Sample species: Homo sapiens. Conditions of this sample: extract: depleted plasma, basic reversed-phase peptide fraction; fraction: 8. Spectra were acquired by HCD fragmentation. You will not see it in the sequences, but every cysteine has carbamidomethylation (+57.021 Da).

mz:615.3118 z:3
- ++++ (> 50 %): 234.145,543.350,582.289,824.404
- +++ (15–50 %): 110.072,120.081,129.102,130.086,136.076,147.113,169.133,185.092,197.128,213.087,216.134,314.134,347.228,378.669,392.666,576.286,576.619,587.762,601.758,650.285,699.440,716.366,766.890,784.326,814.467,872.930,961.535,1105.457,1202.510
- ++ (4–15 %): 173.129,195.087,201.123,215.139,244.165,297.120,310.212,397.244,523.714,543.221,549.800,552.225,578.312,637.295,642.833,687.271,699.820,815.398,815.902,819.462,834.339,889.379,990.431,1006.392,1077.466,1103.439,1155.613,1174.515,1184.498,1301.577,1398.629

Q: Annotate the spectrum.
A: y1 +K (147.113), y2 +S (234.145), y3 +I (347.228), y5 +PV (543.350), y7 +GV (699.440), y8 +D (814.467), y9 +F (961.535), y10(2+) +H (549.800), y11 +G (1155.613), y11(2+) (578.312), y12(2+) +E (642.833), y13(2+) +F (716.366), y14(2+) +T (766.890), y15(2+) +D (824.404), y16(2+) +P (872.930), y16(3+) (582.289), b2 +VP (197.128), b11 (1202.510), b11(2+) (601.758), b12 +V (1301.577), b13 +P (1398.629), b13(2+) (699.820), y1-H2O (129.102), y1-NH3 (130.086), y2-H2O (216.134), y4-NH3(2+) (215.139), y15-H2O(2+) (815.398), b11-H2O (1184.498), a2 (169.133), a11 (1174.515), int. IS-CO (173.129), int. PD-CO (185.092), int. GH (195.087), int. IS (201.123), int. PD (213.087), int. PVI (310.212), int. PDT (314.134), int. PVIS (397.244), imm(H) (110.072), imm(F) (120.081), y15-H2O(2+)+i (815.902)

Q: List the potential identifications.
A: VPDTFEGHFDGVPVISK [firm]